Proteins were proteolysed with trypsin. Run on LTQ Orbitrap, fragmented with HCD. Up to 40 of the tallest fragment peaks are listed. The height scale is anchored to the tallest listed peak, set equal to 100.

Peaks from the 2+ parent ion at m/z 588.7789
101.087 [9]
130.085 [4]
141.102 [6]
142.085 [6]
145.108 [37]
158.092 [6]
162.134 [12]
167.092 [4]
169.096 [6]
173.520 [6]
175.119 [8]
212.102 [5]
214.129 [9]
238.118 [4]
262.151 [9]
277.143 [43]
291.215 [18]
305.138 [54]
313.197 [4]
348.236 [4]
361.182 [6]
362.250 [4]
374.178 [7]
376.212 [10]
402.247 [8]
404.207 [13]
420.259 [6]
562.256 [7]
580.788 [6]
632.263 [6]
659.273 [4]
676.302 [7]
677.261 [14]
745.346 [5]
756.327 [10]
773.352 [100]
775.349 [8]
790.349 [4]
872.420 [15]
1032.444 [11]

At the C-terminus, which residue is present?
Arginine, symbol R.

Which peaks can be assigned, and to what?
y6 773.352 | b1 305.138 | a1 277.143 | cleaved tag 145.108 | y7 872.420 | b2 404.207 | a2 376.212 | y6-NH3 756.327 | y1 175.119 | y5 676.302 | y4 562.256 | y2 361.182 | y1-NH3 158.092 | int(PN) 212.102 | y5-NH3 659.273

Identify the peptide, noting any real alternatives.
(itraq4)-C(cam)VPNSNE(cam)R, high

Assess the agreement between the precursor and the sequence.
Theoretical m/z 588.7810; mass error -3.6 ppm.

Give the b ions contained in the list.
b1 and b2.